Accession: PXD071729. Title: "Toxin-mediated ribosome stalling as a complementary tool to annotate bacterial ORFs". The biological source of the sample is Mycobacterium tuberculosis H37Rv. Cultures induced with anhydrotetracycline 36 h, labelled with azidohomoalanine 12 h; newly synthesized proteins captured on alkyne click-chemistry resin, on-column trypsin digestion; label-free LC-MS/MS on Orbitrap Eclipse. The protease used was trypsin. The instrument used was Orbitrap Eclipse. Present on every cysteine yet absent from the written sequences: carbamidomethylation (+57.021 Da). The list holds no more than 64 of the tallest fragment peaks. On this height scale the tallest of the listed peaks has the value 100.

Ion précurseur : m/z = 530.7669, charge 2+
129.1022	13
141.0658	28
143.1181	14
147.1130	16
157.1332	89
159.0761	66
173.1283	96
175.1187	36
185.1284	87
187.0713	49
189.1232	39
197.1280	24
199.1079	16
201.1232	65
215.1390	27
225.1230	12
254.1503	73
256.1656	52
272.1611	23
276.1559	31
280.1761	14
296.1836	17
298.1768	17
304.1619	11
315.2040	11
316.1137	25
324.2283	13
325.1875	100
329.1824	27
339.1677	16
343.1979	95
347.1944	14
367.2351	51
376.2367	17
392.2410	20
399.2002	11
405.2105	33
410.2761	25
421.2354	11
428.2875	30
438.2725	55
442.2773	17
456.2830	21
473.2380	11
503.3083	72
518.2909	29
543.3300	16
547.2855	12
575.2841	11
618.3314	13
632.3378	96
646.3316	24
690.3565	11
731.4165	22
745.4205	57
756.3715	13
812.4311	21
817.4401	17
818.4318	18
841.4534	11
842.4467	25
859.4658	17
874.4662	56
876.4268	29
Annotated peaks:
ion	m/z
y1	175.12
y2	304.16
y3	405.21
y4	518.29
y5	632.34
y6	745.42
y7	874.47
b2	187.07
b3	316.11
a2	159.08
int. NLT	329.18
Best match: GEEINLTER
Conf.: 99%
PTMs: none
Molecular formula: C43H73N13O18
Monoisotopic mass: 1059.5197 Da
Explained intensity: 23%
Cleavages seen: 7 of 8
Protein's organism: Mycobacterium tuberculosis
Precursor neutral mass: 1059.519 Da
Stretches of unproven order: G1-E2